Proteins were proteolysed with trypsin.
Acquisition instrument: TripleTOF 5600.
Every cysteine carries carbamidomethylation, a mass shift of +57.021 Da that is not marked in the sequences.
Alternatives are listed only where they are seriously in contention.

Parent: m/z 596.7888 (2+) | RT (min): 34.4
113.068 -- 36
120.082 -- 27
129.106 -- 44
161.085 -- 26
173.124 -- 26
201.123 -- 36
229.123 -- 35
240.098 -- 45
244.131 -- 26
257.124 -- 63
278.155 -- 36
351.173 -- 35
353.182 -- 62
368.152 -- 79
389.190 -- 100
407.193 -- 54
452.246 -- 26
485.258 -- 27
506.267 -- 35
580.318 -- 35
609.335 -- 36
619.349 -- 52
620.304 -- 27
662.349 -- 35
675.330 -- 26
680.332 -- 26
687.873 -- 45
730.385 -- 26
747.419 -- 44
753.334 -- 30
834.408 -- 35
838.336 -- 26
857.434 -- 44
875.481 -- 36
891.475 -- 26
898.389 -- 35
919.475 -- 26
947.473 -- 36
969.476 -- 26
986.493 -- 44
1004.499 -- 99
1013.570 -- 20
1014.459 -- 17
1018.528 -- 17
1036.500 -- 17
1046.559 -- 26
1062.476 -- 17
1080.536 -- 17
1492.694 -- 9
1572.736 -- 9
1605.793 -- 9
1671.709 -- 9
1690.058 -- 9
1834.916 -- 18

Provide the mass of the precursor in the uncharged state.
1191.563 Da, where the mass equals 2 times (m/z − 1.00728).

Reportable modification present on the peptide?
None to report.

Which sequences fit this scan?
  GMEQQLVEMK | 99%

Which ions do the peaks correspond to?
y3-18: 389.190
y8: 1004.499
y3: 407.193
y5: 619.349
y6: 747.419
y8-18: 986.493
y2: 278.155
y7: 875.481
y4: 506.267
b8-17: 898.389
y6-17: 730.385

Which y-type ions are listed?
y2, y3, y4, y5, y6, y7 and y8.

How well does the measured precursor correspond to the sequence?
The expected m/z is 596.7887, making the error +0.2 ppm.

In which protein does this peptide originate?
Myosin, heavy chain 9a, non-muscle (A0A8C2J0Q7), residues 1521 to 1530 (shared; other genes: 24).